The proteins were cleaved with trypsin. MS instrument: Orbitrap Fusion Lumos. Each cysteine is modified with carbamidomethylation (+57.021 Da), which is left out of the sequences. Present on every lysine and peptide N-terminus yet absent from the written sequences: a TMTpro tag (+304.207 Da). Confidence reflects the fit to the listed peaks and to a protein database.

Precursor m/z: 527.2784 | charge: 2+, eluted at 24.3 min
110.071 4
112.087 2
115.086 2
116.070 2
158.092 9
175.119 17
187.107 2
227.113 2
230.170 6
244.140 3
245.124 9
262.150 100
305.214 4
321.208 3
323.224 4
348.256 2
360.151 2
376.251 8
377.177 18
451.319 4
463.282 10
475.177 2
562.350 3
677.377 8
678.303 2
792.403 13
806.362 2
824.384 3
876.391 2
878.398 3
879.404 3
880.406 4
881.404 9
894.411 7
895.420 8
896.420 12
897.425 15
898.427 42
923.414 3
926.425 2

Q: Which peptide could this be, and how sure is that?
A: ASVDDSR (confident)

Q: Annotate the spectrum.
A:
  112.087 R-NH3 immonium
  158.092 y1-NH3
  175.119 y1
  187.107 internal SV
  244.140 y2-H2O
  245.124 y2-NH3
  262.150 y2
  305.214 intact tag
  348.256 a1
  360.151 y3-NH3
  376.251 b1
  377.177 y3
  463.282 b2
  475.177 y4-NH3
  562.350 b3
  677.377 b4
  678.303 y6
  792.403 b5

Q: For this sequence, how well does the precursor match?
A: Error 0.0 ppm vs. calculated m/z 527.2784.

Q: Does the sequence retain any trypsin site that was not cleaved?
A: No, none.

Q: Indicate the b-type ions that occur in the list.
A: b1, b2, b3, b4 and b5.

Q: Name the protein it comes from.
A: Ubiquitin-like modifier-activating enzyme 1 (Uba1, Q02053), residues 819 to 825; it is shared, with other genes numbering 1.